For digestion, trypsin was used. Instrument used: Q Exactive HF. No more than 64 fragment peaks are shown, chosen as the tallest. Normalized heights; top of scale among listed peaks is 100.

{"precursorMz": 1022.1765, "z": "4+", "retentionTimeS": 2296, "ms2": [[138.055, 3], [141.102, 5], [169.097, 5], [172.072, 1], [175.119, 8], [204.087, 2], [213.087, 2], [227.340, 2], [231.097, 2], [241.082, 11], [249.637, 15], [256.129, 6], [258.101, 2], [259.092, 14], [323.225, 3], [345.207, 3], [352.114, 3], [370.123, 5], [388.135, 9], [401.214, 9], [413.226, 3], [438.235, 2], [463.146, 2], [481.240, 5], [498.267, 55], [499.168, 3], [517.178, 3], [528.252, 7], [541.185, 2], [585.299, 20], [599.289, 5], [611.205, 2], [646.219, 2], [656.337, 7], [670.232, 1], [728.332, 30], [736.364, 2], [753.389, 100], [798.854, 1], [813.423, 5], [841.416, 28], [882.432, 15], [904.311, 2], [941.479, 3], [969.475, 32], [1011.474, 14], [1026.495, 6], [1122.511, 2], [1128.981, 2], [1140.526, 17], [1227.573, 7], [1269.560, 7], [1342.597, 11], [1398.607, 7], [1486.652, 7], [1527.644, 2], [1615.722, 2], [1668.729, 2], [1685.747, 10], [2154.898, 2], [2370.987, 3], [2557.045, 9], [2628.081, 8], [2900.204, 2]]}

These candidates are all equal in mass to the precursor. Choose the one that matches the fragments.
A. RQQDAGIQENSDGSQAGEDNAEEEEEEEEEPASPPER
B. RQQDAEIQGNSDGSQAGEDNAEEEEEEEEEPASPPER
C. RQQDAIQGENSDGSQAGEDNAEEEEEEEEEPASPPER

The peptide is RQQDAEIQGNSDGSQAGEDNAEEEEEEEEEPASPPER (B).

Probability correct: 99%
Explained peaks:
  175.12 y1
  401.21 y3
  498.27 y4
  249.64 y4(2+)
  585.30 y5
  656.34 y6
  753.39 y7
  882.43 y8
  1011.47 y9
  1269.56 y11
  1398.61 y12
  1527.64 y13
  413.23 b3
  528.25 b4
  599.29 b5
  728.33 b6
  841.42 b7
  969.48 b8
  1026.50 b9
  1227.57 b11
  1342.60 b12
  1486.65 b14
  1685.75 b16
  481.24 y4-17
  736.36 y7-17
  798.85 b15-18(2+)
  1668.73 b16-17
  2154.90 b21-17
  813.42 a7
  941.48 a8
  141.10 internal PA-28
  169.10 internal PA
  172.07 internal GN
  231.10 internal EE-28
  241.08 internal EE-18
  256.13 internal PAS
  259.09 internal EE
  370.12 internal EEE-18
  388.14 internal EEE
  517.18 internal EEEE